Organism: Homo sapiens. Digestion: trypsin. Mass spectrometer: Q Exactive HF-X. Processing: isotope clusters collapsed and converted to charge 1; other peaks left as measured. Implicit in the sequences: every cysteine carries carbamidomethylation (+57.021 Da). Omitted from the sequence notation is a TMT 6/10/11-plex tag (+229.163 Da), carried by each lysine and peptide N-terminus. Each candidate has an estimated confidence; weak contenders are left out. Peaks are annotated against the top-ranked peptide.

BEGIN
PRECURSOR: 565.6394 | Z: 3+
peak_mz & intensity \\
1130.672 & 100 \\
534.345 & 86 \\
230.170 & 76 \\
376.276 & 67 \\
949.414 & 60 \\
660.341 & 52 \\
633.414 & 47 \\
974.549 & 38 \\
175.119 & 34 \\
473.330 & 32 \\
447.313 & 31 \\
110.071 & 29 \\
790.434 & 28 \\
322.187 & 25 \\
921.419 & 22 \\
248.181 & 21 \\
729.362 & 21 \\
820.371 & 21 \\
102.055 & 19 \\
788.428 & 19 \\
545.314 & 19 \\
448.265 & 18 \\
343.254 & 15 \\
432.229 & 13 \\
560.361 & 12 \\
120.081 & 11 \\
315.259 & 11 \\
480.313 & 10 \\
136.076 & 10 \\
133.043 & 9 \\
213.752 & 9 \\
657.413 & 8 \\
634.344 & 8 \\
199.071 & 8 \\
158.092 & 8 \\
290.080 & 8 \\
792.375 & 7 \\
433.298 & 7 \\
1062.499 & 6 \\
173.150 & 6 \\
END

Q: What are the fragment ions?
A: 534.35 y3; 230.17 tag ion; 376.28 y1; 949.41 b6; 660.34 b4; 633.41 y4; 447.31 y2; 921.42 a6; 820.37 b5; 102.06 Imm-E; 545.31 b3; 432.23 b2; 133.04 Imm-C(cam); 792.38 a5; 1062.50 b7

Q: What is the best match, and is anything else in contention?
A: N(deam)SLDCEIVSAK
Estimated confidence: firm
Also possible: none

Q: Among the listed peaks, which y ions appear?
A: y1, y2, y3 and y4.

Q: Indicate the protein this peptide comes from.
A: Adenylyl cyclase-associated protein 1 (CAP1, Q01518), residues 423 to 433.

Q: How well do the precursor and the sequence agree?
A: The m/z should be 565.6394 in theory, so the error is +0.1 ppm.